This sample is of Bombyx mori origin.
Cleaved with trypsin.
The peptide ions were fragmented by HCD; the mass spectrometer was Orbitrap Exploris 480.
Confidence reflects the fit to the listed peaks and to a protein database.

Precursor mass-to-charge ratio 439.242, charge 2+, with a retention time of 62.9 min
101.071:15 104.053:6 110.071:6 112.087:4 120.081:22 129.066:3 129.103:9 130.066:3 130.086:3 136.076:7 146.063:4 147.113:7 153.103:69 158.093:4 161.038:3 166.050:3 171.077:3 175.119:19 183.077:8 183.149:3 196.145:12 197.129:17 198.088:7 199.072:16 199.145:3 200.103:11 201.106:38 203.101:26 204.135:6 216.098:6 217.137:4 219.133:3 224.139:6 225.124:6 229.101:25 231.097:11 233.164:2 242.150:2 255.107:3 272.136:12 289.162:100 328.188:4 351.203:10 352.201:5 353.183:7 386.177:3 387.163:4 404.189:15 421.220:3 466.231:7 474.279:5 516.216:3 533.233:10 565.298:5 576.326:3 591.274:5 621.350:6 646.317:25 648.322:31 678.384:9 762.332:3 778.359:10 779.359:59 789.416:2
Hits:
* AQLVDFGK [90%]
Mods: none | Monoisotopic mass: 876.4705 Da | Bond coverage: 6 of 7 | Protein match: NADH dehydrogenase [ubiquinone] iron-sulfur protein 3, mitochondrial (101738954, A0A8R2ARW8) | Species: Bombyx mori | Residues whose order the peaks leave open: A1-Q2
Fragment matches:
147.113: y1
204.135: y2
351.203: y3
466.231: y4
565.298: y5
678.384: y6
200.103: b2
129.103: y1-H2O
130.086: y1-NH3
789.416: y7-NH3
183.077: b2-NH3
101.071: imm(Q)
120.081: imm(F)